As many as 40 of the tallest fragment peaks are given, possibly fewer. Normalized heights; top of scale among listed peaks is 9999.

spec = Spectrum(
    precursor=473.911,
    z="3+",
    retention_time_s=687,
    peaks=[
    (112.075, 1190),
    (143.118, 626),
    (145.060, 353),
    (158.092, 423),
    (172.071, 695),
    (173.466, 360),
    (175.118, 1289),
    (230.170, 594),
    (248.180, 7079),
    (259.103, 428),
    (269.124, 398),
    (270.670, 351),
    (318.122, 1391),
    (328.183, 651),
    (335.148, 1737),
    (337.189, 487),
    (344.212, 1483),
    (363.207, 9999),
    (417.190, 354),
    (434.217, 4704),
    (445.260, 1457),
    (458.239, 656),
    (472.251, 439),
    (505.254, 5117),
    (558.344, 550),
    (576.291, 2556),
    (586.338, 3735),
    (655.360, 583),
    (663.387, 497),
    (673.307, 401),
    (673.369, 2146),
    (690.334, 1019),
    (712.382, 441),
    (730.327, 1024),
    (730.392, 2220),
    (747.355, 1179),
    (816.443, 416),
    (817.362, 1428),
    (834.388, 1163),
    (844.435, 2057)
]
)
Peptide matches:
  (+229.16)-NELSGNAAVC(+57.02)R	99%
Monoisotopic mass: 1418.7139 Da; Matched intensity: 64%; Bond coverage: 9 of 10; Organism: Chaetomium thermophilum; Observed mass: 1418.711 Da; Order taken from the database: E2-L3
Annotated peaks: int. SG = 145.060, y1-NH3 = 158.092, int. GN = 172.071, y1 = 175.118, cleaved tag = 230.170, int. SGN = 259.103, y2-NH3 = 318.122, y2 = 335.148, b1 = 344.212, y3-NH3 = 417.190, y3 = 434.217, a2 = 445.260, y4 = 505.254, a3 = 558.344, y5 = 576.291, b3 = 586.338, b4-H2O = 655.360, y6-NH3 = 673.307, b4 = 673.369, y6 = 690.334, b5-H2O = 712.382, y7-NH3 = 730.327, b5 = 730.392, y7 = 747.355, a6 = 816.443, y8-NH3 = 817.362, y8 = 834.388, b6 = 844.435

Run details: This sample is of Thermochaetoides thermophila origin. Sample details: strain: CGMCC 3.17990; material: mycelium; medium: CCM medium; time: 3 days growth; temperature: 30, 50 and 55 °C mixed in one TMT set; fraction: 14. Digest: trypsin. The peptide ions were fragmented by HCD; the mass spectrometer was Q Exactive Plus.